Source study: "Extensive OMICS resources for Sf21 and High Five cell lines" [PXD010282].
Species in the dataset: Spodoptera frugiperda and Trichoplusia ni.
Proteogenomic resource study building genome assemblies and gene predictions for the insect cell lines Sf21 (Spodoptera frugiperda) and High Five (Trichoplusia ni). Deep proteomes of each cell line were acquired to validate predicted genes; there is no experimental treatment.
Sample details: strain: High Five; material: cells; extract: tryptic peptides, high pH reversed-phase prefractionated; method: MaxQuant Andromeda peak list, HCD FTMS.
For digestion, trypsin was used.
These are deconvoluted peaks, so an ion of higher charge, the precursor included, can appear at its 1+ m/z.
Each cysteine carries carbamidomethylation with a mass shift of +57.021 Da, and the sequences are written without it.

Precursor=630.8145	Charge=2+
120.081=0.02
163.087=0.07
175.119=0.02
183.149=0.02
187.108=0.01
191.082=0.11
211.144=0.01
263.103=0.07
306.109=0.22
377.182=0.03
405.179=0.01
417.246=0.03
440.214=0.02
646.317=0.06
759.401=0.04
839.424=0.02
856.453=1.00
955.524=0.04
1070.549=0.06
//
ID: [Carbamyl]-FDVPINDIER
Chance of being right: 0.85
Mods: carbamylation on the N-terminus; Mass error: -0.1 ppm; Bonds covered: 7 of 9
Ions assigned: y(1) (175.119) | y(3) (417.246) | y(5) (646.317) | y(6) (759.401) | y(7) (856.453) | y(8) (955.524) | y(9) (1070.549) | b(1) (191.082) | b(2) (306.109) | b(3) (405.179) | y(7)-NH3 (839.424) | a(1) (163.087) | a(3) (377.182) | int. PI-CO (183.149) | int. PI (211.144) | int. PIND (440.214) | immonium F (120.081)